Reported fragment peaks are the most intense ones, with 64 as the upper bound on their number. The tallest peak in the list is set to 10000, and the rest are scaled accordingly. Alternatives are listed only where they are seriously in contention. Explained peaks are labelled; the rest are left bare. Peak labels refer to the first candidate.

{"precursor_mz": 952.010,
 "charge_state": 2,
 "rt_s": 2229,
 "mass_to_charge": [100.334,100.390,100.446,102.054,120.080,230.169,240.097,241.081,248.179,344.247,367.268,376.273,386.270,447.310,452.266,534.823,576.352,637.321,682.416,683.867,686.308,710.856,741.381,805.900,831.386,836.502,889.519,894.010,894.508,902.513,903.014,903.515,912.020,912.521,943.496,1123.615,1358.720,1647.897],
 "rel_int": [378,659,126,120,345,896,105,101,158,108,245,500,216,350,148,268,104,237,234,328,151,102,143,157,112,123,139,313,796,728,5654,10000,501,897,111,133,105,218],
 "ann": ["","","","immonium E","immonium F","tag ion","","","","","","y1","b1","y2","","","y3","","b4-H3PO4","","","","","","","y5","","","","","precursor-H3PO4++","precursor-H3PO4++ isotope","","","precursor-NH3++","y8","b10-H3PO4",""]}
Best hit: [TMT6plex]-RQVS[Phospho]ASELFEAK[TMT6plex]
Confidence in the match: very likely
Modified residues: a TMT 6/10/11-plex tag on the N-terminus, phosphorylation on S4 and a TMT 6/10/11-plex tag on K12
Molecular formula: C75[13C]8H138N19[15N]2O27P
Calculated monoisotopic mass: 1902.0018 Da
Share of listed intensity explained: 73%
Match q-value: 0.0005
Source protein: Epiplakin isoform X1 (eppk1, A0AC58HX54)
Location: 1512-1523
Organism: Danio rerio

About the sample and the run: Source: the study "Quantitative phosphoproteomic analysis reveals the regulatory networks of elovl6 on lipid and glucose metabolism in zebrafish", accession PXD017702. Sampled organism(s): Danio rerio. The sample: material: liver; extract: IMAC phosphopeptide enrichment; tmt mix: wild type and elovl6 knockout livers. Digestion was done with trypsin. The instrument was Q Exactive Plus, and the fragmentation method was HCD.